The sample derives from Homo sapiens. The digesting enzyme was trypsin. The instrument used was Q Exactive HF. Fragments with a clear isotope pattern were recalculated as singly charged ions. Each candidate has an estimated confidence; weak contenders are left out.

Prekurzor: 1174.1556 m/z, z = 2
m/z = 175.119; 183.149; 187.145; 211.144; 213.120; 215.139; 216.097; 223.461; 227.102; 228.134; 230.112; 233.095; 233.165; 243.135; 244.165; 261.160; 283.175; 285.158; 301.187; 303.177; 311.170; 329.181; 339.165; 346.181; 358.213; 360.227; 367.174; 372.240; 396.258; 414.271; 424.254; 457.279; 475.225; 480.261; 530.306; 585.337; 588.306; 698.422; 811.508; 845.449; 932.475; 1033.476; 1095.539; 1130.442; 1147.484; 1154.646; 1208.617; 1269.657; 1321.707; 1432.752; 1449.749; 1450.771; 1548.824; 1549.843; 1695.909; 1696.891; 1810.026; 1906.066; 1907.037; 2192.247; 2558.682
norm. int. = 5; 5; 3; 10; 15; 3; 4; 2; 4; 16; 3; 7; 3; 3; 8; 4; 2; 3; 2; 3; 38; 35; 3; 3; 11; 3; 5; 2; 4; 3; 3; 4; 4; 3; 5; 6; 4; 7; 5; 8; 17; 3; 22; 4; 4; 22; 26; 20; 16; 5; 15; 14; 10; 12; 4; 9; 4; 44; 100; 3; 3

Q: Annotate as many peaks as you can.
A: 175.119 -> y1 +R; 303.177 -> y2 +Q; 530.306 -> y4 +NI; 845.449 -> y7 +SVE; 932.475 -> y8 +S; 1095.539 -> y9 +Y; 1208.617 -> y10 +L; 1321.707 -> y11 +L; 1449.749 -> y12 +Q; 1548.824 -> y13 +V; 1695.909 -> y14 +F; 1906.066 -> y16 +PL; 228.134 -> b2 +LN; 329.181 -> b3 +T; 1432.752 -> y12-NH3; 311.170 -> b3-H2O; 424.254 -> b4-H2O; 301.187 -> a3; 183.149 -> int. IP-CO; 187.145 -> int. TI-CO; 211.144 -> int. IP; 215.139 -> int. TI; 216.097 -> int. NT; 233.165 -> int. LF-CO; 261.160 -> int. LF; 358.213 -> int. PLF; 360.227 -> int. LFV; 457.279 -> int. PLFV; 585.337 -> int. PLFVQ; 698.422 -> int. PLFVQL

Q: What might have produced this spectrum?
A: LNTIPLFVQLLYSSVENIQR (very strong)

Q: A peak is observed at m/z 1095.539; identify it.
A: The peak at m/z 1095.539 comes from y9, that is, the last 9 residues (YSSVENIQR), charge 1+.

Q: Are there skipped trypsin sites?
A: No.

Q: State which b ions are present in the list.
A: b2 and b3.